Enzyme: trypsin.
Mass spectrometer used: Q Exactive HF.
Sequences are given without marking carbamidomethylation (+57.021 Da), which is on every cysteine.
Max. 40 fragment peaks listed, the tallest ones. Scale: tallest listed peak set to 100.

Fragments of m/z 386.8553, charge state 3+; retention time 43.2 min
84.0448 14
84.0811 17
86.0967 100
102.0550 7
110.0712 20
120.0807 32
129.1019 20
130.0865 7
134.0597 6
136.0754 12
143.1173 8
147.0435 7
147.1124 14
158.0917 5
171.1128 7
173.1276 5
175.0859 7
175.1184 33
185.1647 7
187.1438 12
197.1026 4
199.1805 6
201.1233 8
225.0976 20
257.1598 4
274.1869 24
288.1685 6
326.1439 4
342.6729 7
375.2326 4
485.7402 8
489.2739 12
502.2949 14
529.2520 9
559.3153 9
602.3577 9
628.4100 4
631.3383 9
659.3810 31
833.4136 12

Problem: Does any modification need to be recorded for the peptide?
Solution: Yes: oxidation on W4.

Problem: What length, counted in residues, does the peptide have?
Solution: 9 residues long.

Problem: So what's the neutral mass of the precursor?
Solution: By the relation M = (m/z − 1.00728) × 3, M is 1157.544 Da.

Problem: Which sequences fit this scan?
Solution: TSHW[+15.9949]EDLVR (confidence 0.90)

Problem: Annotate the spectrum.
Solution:
mz,ion
84.0448,E-H2O immonium
86.0967,L/I immonium
102.0550,E immonium
110.0712,H immonium
158.0917,y_1-NH3
175.1184,y_1
197.1026,internal SH-CO
225.0976,internal SH
257.1598,y_2-NH3
274.1869,y_2
326.1439,b_3
485.7402,y_7^2
502.2949,y_4
529.2520,y_8^2
631.3383,y_5
833.4136,y_6

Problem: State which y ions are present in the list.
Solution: y1, y2, y4, y5, y6, y7 and y8.

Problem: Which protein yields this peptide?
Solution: Clathrin heavy chain (100114717, A0A7M7LK07), residues 1147 to 1155.